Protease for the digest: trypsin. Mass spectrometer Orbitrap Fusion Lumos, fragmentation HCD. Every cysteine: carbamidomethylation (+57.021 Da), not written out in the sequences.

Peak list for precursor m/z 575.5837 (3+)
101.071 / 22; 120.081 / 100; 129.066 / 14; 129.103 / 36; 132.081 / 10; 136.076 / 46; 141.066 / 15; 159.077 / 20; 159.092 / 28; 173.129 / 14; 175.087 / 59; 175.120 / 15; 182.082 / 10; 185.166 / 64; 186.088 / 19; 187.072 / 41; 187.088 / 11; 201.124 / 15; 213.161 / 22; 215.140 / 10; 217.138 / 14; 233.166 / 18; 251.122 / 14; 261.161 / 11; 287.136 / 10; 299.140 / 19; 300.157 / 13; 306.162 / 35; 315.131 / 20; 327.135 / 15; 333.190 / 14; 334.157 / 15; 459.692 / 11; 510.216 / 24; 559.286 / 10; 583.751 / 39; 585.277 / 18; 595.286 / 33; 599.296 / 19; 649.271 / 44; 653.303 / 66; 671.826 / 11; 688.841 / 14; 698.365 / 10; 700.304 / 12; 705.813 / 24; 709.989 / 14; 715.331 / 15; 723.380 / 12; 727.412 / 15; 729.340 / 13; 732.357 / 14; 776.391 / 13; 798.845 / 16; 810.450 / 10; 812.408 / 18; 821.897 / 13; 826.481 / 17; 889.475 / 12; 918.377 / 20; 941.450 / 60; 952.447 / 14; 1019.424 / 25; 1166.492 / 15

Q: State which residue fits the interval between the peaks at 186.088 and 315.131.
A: Measured gap 129.043 versus residue mass 129.043: a match to glutamate (E).

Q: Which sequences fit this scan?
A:
  GAGEIMFTSMDHDGTR: near certain

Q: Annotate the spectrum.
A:
m/z 101.071: a2
m/z 120.081: Imm-F
m/z 129.066: b2
m/z 175.120: y1
m/z 186.088: b3
m/z 287.136: a4
m/z 300.157: int GEI
m/z 315.131: b4
m/z 333.190: y3
m/z 459.692: y8++
m/z 510.216: y9++
m/z 583.751: y10++
m/z 585.277: y5
m/z 649.271: y11++
m/z 700.304: y6
m/z 705.813: y12++
m/z 798.845: y14++
m/z 918.377: y8
m/z 1019.424: y9
m/z 1166.492: y10

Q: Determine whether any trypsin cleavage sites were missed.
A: Missed sites: 0.